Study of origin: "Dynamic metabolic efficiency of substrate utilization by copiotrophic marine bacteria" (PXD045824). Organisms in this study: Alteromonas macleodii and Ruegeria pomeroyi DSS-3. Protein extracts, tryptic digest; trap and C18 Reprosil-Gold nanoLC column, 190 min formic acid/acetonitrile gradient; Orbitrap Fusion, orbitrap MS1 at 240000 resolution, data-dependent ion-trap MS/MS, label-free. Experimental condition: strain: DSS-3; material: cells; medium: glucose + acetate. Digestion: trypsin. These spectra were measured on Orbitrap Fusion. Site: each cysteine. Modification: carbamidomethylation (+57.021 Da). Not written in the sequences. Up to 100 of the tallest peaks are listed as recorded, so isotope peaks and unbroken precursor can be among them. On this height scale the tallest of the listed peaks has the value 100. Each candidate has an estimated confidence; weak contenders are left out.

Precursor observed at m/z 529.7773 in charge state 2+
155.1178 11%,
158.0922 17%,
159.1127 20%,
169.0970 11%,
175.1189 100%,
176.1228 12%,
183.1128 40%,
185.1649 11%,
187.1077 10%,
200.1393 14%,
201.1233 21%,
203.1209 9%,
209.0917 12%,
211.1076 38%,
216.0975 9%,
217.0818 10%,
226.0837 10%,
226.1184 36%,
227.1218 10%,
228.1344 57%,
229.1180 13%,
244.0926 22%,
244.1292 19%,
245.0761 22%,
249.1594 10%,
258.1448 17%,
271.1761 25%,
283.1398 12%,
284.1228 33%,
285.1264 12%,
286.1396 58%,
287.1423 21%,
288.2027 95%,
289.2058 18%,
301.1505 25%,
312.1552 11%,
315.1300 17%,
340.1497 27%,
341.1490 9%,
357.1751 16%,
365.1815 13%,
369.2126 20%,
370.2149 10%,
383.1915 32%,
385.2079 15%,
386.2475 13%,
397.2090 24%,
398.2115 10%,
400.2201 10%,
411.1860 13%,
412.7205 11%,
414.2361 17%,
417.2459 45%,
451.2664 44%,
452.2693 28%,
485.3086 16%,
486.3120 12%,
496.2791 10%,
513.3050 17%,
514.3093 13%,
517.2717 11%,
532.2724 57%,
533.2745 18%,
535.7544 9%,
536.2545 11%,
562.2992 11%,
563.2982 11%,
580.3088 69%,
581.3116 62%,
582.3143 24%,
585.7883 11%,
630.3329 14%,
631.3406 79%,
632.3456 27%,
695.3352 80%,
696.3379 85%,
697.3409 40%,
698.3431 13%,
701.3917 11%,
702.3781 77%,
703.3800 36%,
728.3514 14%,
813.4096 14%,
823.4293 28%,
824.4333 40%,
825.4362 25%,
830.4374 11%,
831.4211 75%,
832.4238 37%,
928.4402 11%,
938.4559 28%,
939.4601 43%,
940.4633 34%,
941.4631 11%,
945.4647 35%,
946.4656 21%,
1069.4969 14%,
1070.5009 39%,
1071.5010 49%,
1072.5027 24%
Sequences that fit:
1) LNEAVDELR	very strong, 99%
Modified residues: none; Theoretical neutral mass: 1057.5404 Da; Precursor error: -0.3 ppm; Share of listed intensity explained: 41%; Cleavages seen: 8 of 8; Observed mass: 1057.540 Da; Residues whose order the peaks leave open: none
Marked peaks:
175.1189  y1+
288.2027  y2+
417.2459  y3+
532.2724  y4+
631.3406  y5+
702.3781  y6+
831.4211  y7+
945.4647  y8+
228.1344  b2+
357.1751  b3+
158.0922  y1-NH3+
271.1761  y2-NH3+
400.2201  y3-NH3+
813.4096  y7-H2O+
928.4402  y8-NH3+
211.1076  b2-NH3+
340.1497  b3-NH3+
411.1860  b4-NH3+
200.1393  a2+
286.1396  AVD internal
315.1300  NEA internal
176.1228  y1+ isotope
287.1423  AVD internal isotope
289.2058  y2+ isotope
533.2745  y4+ isotope
632.3456  y5+ isotope
703.3800  y6+ isotope
832.4238  y7+ isotope
946.4656  y8+ isotope